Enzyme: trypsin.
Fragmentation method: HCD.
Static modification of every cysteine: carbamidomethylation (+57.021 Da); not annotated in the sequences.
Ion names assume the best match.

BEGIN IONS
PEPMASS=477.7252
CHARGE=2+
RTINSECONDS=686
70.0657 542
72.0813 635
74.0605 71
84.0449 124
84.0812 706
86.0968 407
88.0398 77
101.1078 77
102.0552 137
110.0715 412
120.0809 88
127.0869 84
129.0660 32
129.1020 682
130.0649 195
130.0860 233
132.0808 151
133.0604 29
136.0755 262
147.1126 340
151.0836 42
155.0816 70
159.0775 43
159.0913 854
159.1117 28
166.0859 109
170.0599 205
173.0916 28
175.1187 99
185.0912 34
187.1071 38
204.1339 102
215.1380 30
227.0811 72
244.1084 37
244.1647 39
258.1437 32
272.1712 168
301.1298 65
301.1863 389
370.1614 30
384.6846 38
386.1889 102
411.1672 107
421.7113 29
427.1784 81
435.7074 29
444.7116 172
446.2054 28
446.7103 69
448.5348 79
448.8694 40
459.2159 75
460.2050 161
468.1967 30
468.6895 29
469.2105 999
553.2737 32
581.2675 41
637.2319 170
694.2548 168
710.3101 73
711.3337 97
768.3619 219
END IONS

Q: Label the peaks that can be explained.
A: 147.1126 is y1+ | 244.1647 is y2+ | 301.1863 is y3+ | 553.2737 is y5+ | 711.3337 is y7+ | 768.3619 is y8+ | 384.6846 is y8++ | 244.1084 is b2+ | 301.1298 is b3+ | 129.1020 is y1-H2O+ | 130.0860 is y1-NH3+ | 469.2105 is precursor-NH3++ | 127.0869 is int GP-CO | 155.0816 is int GP | 159.0775 is int GT | 70.0657 is Imm-P | 74.0605 is Imm-T | 84.0812 is Imm-K-NH3 | 88.0398 is Imm-D | 101.1078 is Imm-K | 110.0715 is Imm-H | 159.0913 is Imm-W

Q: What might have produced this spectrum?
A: WGGTHDGPK (secure)